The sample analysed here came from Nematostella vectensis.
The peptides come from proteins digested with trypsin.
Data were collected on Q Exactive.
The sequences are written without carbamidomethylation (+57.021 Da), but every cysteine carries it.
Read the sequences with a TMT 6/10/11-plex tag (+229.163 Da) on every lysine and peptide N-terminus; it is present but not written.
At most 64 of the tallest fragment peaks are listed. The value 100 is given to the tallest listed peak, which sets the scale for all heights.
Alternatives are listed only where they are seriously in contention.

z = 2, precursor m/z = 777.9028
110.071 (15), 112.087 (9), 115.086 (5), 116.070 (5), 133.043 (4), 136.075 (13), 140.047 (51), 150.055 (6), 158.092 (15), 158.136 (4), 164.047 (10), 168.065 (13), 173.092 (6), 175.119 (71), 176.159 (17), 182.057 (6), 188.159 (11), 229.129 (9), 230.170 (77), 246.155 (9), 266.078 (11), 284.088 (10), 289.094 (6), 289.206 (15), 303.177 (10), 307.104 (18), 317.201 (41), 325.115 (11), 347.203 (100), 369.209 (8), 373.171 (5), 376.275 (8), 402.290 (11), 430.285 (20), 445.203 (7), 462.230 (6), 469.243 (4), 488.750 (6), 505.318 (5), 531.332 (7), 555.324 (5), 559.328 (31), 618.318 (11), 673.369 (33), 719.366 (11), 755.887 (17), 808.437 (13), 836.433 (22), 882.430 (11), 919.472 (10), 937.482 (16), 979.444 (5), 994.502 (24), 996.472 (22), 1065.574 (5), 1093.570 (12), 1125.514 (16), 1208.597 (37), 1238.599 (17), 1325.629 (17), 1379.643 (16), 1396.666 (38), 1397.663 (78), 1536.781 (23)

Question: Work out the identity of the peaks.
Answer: [(175.119, "y1"), (246.155, "y2"), (347.203, "y3"), (462.230, "y4"), (618.318, "y6"), (719.366, "y7"), (882.430, "y8"), (996.472, "y9"), (1125.514, "y10"), (1238.599, "y11"), (317.201, "b1"), (430.285, "b2"), (559.328, "b3"), (673.369, "b4"), (836.433, "b5"), (937.482, "b6"), (994.502, "b7"), (1093.570, "b8"), (1208.597, "b9"), (158.092, "y1-NH3"), (229.129, "y2-NH3"), (445.203, "y4-NH3"), (979.444, "y9-NH3"), (919.472, "b6-H2O"), (289.206, "a1"), (402.290, "a2"), (531.332, "a3"), (808.437, "a5"), (1065.574, "a8"), (173.092, "TA internal"), (373.171, "TGVD internal"), (112.087, "imm R-NH3"), (136.075, "imm Y"), (230.170, "cleaved tag")]

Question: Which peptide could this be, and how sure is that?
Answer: SLENYTGVDTAR
Confidence: 99%
Not ruled out: -

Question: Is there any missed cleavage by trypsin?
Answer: No, none.

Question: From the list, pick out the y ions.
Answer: y1, y2, y3, y4, y6, y7, y8, y9, y10 and y11.